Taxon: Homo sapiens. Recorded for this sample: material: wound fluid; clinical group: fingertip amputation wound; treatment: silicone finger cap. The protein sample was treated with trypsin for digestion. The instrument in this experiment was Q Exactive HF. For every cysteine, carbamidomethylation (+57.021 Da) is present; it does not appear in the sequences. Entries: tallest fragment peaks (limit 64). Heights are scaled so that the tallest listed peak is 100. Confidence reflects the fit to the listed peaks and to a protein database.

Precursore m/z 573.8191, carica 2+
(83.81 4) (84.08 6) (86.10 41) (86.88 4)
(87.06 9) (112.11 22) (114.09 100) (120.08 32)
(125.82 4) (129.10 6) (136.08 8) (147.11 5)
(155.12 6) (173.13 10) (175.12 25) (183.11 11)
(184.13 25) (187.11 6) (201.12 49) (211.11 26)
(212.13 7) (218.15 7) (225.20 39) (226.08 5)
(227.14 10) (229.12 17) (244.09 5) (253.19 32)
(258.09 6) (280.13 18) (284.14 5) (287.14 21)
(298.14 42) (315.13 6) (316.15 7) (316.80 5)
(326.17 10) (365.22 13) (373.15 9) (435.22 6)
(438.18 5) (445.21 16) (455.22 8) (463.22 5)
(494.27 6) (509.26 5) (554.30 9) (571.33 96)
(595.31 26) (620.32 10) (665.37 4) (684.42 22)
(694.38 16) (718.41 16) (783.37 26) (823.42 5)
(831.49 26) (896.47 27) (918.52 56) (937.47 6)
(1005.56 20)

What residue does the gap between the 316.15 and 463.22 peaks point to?
A gap of 147.07 fits phenylalanine (F), residue mass 147.07.

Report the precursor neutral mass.
Multiplying (m/z − 1.00728) by 2 gives a neutral mass of 1145.624 Da.

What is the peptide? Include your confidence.
1. [+42.0106]-VSSFLPWIR - fairly high

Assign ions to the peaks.
imm. L/I 86.10; a1 114.09; imm. F 120.08; y1 175.12; a2 201.12; b2-18 211.11; b2 229.12; int(PW) 284.14; b3-18 298.14; b3 316.15; a4 435.22; b4-18 445.21; b4 463.22; y8-18(2+) 494.27; y4-17 554.30; y4 571.33; y5 684.42; y6 831.49; y7 918.52; y8 1005.56

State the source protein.
Cathepsin G (CTSG, P08311), residues 231 to 239.

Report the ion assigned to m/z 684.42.
The ion y5 accounts for m/z 684.42: the last 5 residues (LPWIR), charge 1+.

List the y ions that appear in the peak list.
y1, y4, y5, y6, y7 and y8.